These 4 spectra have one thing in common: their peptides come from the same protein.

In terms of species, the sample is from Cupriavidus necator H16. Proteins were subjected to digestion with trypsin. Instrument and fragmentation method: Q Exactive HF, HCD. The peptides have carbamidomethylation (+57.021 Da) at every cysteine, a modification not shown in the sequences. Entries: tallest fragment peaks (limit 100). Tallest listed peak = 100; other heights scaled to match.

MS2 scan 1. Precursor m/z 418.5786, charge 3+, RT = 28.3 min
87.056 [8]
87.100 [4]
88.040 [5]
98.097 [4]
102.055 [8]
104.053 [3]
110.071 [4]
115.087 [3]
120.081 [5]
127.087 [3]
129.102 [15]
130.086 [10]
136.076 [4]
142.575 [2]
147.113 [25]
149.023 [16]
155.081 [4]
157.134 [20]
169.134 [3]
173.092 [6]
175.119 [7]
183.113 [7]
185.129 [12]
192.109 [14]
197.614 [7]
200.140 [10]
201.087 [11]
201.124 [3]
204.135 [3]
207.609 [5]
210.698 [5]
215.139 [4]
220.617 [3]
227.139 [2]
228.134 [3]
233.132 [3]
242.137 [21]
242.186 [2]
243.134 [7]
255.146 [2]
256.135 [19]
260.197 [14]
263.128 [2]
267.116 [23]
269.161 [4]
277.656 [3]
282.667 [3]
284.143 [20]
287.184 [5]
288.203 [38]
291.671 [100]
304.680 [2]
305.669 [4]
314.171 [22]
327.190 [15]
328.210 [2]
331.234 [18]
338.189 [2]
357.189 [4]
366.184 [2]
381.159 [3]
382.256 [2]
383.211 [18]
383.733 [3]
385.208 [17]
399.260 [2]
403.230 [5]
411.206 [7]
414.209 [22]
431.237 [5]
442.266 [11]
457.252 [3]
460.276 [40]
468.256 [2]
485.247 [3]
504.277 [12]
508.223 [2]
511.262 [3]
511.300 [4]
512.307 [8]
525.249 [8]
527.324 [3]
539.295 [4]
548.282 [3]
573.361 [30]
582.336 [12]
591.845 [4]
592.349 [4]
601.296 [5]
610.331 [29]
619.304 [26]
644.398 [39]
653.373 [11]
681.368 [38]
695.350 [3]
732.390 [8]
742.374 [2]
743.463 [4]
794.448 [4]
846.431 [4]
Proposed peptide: AERGPVAIEAIK - 99%
Ion assignments:
- 147.113: y1 +K
- 260.197: y2 +I
- 331.234: y3 +A
- 460.276: y4 +E
- 573.361: y5 +I
- 287.184: y5++
- 644.398: y6 +A
- 743.463: y7 +V
- 527.324: y10++ +RGP
- 591.845: y11++ +E
- 201.087: b2 +AE
- 357.189: b3 +R
- 414.209: b4 +G
- 207.609: b4++
- 511.262: b5 +P
- 256.135: b5++
- 610.331: b6 +V
- 305.669: b6++
- 681.368: b7 +A
- 794.448: b8 +I
- 129.102: y1-H2O
- 130.086: y1-NH3
- 242.186: y2-H2O
- 442.266: y4-H2O
- 173.092: a2
- 582.336: a6
- 653.373: a7
- 314.171: internal-AIE
- 385.208: internal-AIEA
- 102.055: Imm-E
- 592.349: y11++ 13C

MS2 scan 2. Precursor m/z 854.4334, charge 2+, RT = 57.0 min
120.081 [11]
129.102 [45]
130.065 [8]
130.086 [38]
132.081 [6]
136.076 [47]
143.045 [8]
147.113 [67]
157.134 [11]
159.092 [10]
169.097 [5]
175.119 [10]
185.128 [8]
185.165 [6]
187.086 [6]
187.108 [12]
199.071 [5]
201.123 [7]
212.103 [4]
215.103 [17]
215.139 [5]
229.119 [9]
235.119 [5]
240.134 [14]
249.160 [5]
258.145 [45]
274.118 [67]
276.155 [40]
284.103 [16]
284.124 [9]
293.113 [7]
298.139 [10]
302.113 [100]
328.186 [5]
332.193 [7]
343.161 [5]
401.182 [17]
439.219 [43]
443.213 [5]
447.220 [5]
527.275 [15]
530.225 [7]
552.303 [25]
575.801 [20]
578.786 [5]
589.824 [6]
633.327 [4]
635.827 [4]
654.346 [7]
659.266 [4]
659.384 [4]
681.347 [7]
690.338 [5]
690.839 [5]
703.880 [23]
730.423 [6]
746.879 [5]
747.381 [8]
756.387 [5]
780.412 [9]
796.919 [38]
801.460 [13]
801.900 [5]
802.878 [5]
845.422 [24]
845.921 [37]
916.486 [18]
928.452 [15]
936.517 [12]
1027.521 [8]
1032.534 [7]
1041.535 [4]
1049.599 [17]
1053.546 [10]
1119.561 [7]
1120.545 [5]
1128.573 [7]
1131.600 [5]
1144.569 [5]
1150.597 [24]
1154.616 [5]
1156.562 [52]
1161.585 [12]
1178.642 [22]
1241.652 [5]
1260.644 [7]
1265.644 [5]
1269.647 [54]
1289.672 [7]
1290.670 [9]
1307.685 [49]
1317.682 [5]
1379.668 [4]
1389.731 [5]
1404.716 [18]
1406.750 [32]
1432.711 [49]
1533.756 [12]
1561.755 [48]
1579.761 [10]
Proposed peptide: DWVEELRVELYEK - 99%
Ion assignments:
- 147.113: y1 +K
- 276.155: y2 +E
- 439.219: y3 +Y
- 552.303: y4 +L
- 681.347: y5 +E
- 780.412: y6 +V
- 936.517: y7 +R
- 1049.599: y8 +L
- 1178.642: y9 +E
- 589.824: y9++
- 1307.685: y10 +E
- 654.346: y10++
- 1406.750: y11 +V
- 703.880: y11++
- 796.919: y12++ +W
- 302.113: b2 +DW
- 401.182: b3 +V
- 530.225: b4 +E
- 659.266: b5 +E
- 928.452: b7 +LR
- 1027.521: b8 +V
- 1156.562: b9 +E
- 578.786: b9++
- 1269.647: b10 +L
- 1432.711: b11 +Y
- 1561.755: b12 +E
- 129.102: y1-H2O
- 130.086: y1-NH3
- 258.145: y2-H2O
- 1289.672: y10-H2O
- 1389.731: y11-NH3
- 284.103: b2-H2O
- 274.118: a2
- 1128.573: a9
- 1241.652: a10
- 1404.716: a11
- 1533.756: a12
- 845.422: p-H2O++
- 845.921: p-NH3++
- 201.123: internal-VE-CO
- 229.119: internal-VE
- 293.113: internal-YE
- 136.076: Imm-Y
- 159.092: Imm-W
- 1290.670: y10-H2O 13C

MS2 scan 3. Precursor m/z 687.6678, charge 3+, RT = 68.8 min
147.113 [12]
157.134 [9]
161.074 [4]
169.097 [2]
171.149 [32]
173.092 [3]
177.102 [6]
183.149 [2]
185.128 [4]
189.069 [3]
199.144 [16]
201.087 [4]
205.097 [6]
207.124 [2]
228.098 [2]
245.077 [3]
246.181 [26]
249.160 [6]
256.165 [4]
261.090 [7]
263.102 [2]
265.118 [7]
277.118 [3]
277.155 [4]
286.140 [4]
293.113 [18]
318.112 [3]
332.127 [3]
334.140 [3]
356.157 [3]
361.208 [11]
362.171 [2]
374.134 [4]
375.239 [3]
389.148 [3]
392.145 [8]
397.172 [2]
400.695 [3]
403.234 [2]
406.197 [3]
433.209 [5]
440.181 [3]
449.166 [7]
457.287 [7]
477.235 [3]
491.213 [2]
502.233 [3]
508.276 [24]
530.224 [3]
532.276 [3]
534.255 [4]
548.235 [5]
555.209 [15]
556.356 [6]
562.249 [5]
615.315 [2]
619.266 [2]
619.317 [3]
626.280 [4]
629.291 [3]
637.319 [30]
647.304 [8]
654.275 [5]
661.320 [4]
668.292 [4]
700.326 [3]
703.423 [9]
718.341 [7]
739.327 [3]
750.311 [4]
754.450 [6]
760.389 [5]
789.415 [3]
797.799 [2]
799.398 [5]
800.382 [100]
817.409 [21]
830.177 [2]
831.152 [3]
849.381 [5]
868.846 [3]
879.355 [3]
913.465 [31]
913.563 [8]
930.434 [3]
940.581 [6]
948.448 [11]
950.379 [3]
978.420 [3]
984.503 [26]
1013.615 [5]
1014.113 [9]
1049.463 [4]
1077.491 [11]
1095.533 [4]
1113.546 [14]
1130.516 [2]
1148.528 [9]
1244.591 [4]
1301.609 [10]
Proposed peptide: VVGFEDLGMEAIYEFDVK - 99%
Ion assignments:
- 147.113: y1 +K
- 246.181: y2 +V
- 361.208: y3 +D
- 508.276: y4 +F
- 637.319: y5 +E
- 800.382: y6 +Y
- 400.695: y6++
- 913.465: y7 +I
- 984.503: y8 +A
- 1113.546: y9 +E
- 1244.591: y10 +M
- 1301.609: y11 +G
- 199.144: b2 +VV
- 256.165: b3 +G
- 403.234: b4 +F
- 532.276: b5 +E
- 647.304: b6 +D
- 760.389: b7 +L
- 817.409: b8 +G
- 948.448: b9 +M
- 1077.491: b10 +E
- 1148.528: b11 +A
- 1095.533: y9-H2O
- 629.291: b6-H2O
- 799.398: b8-H2O
- 930.434: b9-H2O
- 1130.516: b11-H2O
- 171.149: a2
- 375.239: a4
- 789.415: a8
- 157.134: internal-AI-CO
- 161.074: internal-GM-CO
- 173.092: internal-EA-CO
- 177.102: internal-GF-CO
- 185.128: internal-AI
- 189.069: internal-GM
- 201.087: internal-EA
- 205.097: internal-GF
- 245.077: internal-ED
- 249.160: internal-IY-CO
- 261.090: internal-ME
- 263.102: internal-FD
- 265.118: internal-YE-CO
- 277.118: internal-FE
- 277.155: internal-IY
- 286.140: internal-DLG
- 293.113: internal-YE
- 318.112: internal-GME
- 332.127: internal-MEA
- 334.140: internal-GFE
- 362.171: internal-FDV
- 374.134: internal-FED-H2O
- 389.148: internal-GMEA
- 392.145: internal-FED
- 406.197: internal-IYE
- 433.209: internal-VGFE
- 440.181: internal-YEF
- 449.166: internal-GFED
- 477.235: internal-EAIY
- 491.213: internal-EFDV
- 555.209: internal-YEFD

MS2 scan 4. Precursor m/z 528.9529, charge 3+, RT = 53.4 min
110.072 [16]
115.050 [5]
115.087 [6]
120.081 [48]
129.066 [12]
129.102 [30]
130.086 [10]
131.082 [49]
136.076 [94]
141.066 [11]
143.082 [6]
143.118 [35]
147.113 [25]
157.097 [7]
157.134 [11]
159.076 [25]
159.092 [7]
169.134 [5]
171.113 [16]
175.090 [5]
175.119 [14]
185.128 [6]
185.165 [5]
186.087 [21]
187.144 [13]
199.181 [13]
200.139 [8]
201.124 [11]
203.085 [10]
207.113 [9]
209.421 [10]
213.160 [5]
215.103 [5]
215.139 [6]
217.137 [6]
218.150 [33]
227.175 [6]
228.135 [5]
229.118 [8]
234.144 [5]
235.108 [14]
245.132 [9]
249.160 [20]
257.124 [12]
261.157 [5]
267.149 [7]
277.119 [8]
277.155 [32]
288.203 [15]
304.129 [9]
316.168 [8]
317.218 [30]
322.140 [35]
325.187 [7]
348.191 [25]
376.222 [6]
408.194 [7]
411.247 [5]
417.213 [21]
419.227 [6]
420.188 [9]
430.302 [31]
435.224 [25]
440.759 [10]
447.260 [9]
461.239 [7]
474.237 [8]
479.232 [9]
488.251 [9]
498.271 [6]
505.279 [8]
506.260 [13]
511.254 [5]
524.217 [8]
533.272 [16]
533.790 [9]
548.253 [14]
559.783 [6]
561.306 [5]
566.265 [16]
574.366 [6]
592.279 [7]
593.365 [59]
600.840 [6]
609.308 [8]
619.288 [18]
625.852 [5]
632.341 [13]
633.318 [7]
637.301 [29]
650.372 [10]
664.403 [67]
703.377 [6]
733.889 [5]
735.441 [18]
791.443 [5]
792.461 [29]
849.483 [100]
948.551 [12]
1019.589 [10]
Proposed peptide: SAYLMAVGGAAYLVAK - 99%
Ion assignments:
- 147.113: y1 +K
- 218.150: y2 +A
- 317.218: y3 +V
- 430.302: y4 +L
- 593.365: y5 +Y
- 664.403: y6 +A
- 735.441: y7 +A
- 792.461: y8 +G
- 849.483: y9 +G
- 948.551: y10 +V
- 1019.589: y11 +A
- 159.076: b2 +SA
- 322.140: b3 +Y
- 435.224: b4 +L
- 566.265: b5 +M
- 637.301: b6 +A
- 129.102: y1-H2O
- 130.086: y1-NH3
- 200.139: y2-H2O
- 201.124: y2-NH3
- 141.066: b2-H2O
- 304.129: b3-H2O
- 417.213: b4-H2O
- 548.253: b5-H2O
- 619.288: b6-H2O
- 131.082: a2
- 609.308: a6
- 115.050: internal-GG
- 115.087: internal-AA-CO
- 129.066: internal-GA
- 143.082: internal-AA
- 143.118: internal-AV-CO
- 157.097: internal-VG
- 171.113: internal-AV
- 175.090: internal-MA-CO
- 185.165: internal-LV-CO
- 186.087: internal-GGA
- 203.085: internal-MA
- 207.113: internal-AY-CO
- 213.160: internal-LV
- 217.137: internal-LM-CO
- 228.135: internal-AVG
- 235.108: internal-AY
- 245.132: internal-LM
- 249.160: internal-YL-CO
- 257.124: internal-GGAA
- 277.155: internal-YL
- 316.168: internal-LMA
- 348.191: internal-AYL
- 376.222: internal-YLV
- 408.194: internal-YLM
- 419.227: internal-AAYL
- 447.260: internal-AYLV
- 479.232: internal-AYLM
- 136.076: Imm-Y

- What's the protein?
  Fumarate hydratase class I (fumA, Q0K8Q6).

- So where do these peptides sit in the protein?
  DWVEELRVELYEK (225-237), AERGPVAIEAIK (418-429), SAYLMAVGGAAYLVAK (433-448), VVGFEDLGMEAIYEFDVK (455-472).

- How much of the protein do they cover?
  59 of 507 residues covered (12%).